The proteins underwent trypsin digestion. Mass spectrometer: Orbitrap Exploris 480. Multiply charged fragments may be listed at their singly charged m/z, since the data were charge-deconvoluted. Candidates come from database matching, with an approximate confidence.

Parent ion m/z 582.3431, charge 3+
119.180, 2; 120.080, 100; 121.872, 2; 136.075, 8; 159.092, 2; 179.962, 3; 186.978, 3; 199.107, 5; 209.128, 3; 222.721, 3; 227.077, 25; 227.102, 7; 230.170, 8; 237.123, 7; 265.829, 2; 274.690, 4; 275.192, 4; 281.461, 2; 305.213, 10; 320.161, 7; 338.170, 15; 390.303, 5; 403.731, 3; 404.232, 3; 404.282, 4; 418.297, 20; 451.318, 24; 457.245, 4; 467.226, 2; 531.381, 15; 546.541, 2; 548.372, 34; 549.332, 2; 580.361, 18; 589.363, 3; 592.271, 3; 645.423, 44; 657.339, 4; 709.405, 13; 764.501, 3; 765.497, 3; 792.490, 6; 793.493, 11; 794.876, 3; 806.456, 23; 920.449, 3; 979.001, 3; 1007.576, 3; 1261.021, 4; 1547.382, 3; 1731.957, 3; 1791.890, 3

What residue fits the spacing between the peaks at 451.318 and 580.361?
The spacing comes out at 129.043. That corresponds to glutamate (E), residue mass 129.043.

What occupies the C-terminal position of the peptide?
Lysine, symbol K.

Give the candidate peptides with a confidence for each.
(tmtpro)-IINFFPEEK(tmtpro)
Confidence: 99%

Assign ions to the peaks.
451.318: y1, 580.361: y2, 709.405: y3, 806.456: y4, 403.731: y4++, 418.297: b1, 531.381: b2, 645.423: b3, 792.490: b4, 390.303: a1, 764.501: a4, 199.107: internal PE-CO, 227.102: internal PE, 120.080: immonium F, 305.213: tag ion

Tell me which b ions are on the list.
b1, b2, b3 and b4.